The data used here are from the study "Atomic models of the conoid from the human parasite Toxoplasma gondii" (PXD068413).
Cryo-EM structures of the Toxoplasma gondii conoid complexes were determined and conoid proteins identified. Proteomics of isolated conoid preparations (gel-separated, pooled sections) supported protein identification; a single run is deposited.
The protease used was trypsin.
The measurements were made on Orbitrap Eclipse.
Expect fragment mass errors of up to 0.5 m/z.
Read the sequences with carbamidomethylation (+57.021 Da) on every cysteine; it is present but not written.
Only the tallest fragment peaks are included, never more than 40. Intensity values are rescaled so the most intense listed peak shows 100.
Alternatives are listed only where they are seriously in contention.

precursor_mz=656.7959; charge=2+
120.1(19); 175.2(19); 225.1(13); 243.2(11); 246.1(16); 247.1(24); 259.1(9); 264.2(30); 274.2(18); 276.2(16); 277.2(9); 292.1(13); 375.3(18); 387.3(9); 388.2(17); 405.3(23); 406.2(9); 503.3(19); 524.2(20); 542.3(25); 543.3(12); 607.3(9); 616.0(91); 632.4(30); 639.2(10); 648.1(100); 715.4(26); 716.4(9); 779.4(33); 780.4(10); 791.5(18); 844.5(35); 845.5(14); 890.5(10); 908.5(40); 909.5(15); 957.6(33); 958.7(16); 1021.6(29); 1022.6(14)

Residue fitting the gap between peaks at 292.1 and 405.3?
A residue mass of 113.1, that of leucine or isoleucine (L/I), matches the observed gap of 113.2.

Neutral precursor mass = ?
The expression (m/z − 1.00728) × 2 evaluates to 1311.577 Da.

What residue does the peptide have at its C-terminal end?
Arginine, i.e. R.

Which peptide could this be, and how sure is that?
QYLEM(ox)EQAER [0.99]

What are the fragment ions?
m/z 175.2: y1
m/z 264.2: a2
m/z 274.2: b2-H2O
m/z 292.1: b2
m/z 375.3: y3
m/z 387.3: b3-H2O
m/z 388.2: b3-NH3
m/z 405.3: b3
m/z 503.3: y4
m/z 632.4: y5
m/z 648.1: precursor-H2O++
m/z 779.4: y6
m/z 780.4: y6 isotope
m/z 908.5: y7
m/z 909.5: y7 isotope
m/z 1021.6: y8
m/z 1022.6: y8 isotope

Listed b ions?
b2 and b3.

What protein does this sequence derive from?
Mitochondrial inner membrane translocase subunit TIM17, putative (TGME49_312220, S8EUJ4), residues 151 to 160.

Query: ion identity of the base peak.
The peak at m/z 648.1 comes from precursor-H2O++, that is, the whole peptide after loss of water.